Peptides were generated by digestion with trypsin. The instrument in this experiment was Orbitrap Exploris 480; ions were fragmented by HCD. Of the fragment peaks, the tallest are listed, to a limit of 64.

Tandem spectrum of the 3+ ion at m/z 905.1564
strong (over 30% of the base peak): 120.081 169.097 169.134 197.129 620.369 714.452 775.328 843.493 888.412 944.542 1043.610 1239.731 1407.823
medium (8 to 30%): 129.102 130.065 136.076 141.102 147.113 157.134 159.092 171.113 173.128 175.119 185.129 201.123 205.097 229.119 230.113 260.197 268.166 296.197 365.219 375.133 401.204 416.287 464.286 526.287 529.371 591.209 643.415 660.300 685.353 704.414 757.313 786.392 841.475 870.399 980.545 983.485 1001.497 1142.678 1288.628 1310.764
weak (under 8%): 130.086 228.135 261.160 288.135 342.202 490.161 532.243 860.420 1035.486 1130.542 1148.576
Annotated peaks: y1 147.113, y2 260.197, y4 416.287, y5 529.371, y6 643.415, y7 714.452, y8 843.493, y9 944.542, y10 1043.610, y11 1142.678, y12 1239.731, y12++ 620.369, y13 1310.764, y14 1407.823, y14++ 704.414, b2 185.129, b4 401.204, b5 532.243, b6 660.300, b7 775.328, b8 888.412, b9 1001.497, b10 1148.576, y1-H2O 129.102, y1-NH3 130.086, b3-H2O 268.166, b7-H2O 757.313, b8-H2O 870.399, b9-H2O 983.485, b12-H2O 1288.628, a2 157.134, a8 860.420, internal PA-CO 141.102, internal PA 169.097, internal PV-CO 169.134, internal LG 171.113, internal VT-CO 173.128, internal PV 197.129, internal VT 201.123, internal FG 205.097, internal NL 228.135, internal DI 229.119, internal LF 261.160, internal PVV 296.197, internal DIL 342.202, internal PAPV 365.219, internal DMQ 375.133, internal PAPVV 464.286, internal DMQD 490.161, internal PVVTE 526.287, immonium F 120.081
Possible identities:
1) LATDMQDILFGTPAPVVTEANLGVLK [99%]
PTMs: none
Formula: C122H201N29O38S
Precursor error: +2.4 ppm
Share of listed intensity explained: 90%
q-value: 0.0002
Order not shown by the fragments: L1-A2, T3-D4, G11-T12, G23-V24